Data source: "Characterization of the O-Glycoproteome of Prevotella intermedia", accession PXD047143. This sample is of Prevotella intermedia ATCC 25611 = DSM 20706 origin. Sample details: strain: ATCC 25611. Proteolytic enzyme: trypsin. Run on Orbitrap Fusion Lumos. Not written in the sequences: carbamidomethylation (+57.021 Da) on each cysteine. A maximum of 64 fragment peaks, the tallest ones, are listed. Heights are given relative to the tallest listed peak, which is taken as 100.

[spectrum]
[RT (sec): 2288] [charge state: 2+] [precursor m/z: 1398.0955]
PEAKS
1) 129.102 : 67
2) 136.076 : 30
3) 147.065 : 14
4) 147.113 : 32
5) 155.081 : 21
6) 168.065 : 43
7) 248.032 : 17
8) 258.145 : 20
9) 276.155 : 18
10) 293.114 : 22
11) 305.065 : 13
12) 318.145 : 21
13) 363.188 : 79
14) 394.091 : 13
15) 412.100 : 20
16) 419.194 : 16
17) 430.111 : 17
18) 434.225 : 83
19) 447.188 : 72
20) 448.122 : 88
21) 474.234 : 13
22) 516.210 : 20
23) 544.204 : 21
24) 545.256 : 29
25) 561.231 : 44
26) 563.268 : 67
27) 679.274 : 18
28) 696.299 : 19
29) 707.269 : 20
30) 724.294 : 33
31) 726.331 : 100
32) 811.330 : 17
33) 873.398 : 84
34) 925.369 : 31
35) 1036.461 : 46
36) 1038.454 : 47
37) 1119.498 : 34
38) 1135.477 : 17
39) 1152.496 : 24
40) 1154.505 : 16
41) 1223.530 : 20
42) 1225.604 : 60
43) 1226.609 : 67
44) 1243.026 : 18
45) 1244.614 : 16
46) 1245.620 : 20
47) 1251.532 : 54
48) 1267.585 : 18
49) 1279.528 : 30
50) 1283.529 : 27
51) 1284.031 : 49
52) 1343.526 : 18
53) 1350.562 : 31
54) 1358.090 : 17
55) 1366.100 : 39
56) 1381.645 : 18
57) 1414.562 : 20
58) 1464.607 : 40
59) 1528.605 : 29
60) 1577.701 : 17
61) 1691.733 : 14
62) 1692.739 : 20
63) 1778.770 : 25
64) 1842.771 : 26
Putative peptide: TKPGYENYSNLNACM[+15.9949]YFYEASEK
ID confidence: 0.99
Modified residues: oxidation on M15 | Chemical formula: C123H175N29O42S2 | Monoisotopic mass: 2794.1891 Da | Precursor error: -4.5 ppm | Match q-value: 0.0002 | Neutral mass: 2794.176 Da
Interpreted peaks: 129.102 (y1-H2O), 136.076 (Y immonium), 147.113 (y1), 258.145 (y2-H2O), 276.155 (y2), 318.145 (internal PGY), 363.188 (y3), 434.225 (y4), 447.188 (internal PGYE), 545.256 (y5-H2O), 561.231 (internal PGYEN), 563.268 (y5), 724.294 (internal PGYENY), 726.331 (y6), 873.398 (y7), 1036.461 (y8), 1119.498 (y9-CH4SO), 1154.505 (b10), 1251.532 (b21-H2O 2+), 1267.585 (b11), 1279.528 (y10-CH4SO), 1283.529 (y21 2+), 1284.031 (y21 2+ isotope), 1343.526 (y10), 1350.562 (y11-CH4SO), 1366.100 (precursor-CH4SO 2+), 1381.645 (b12), 1414.562 (y11), 1464.607 (y12-CH4SO), 1528.605 (y12), 1577.701 (y13-CH4SO), 1691.733 (y14-CH4SO), 1692.739 (y14-CH4SO isotope), 1778.770 (y15-CH4SO), 1842.771 (y15)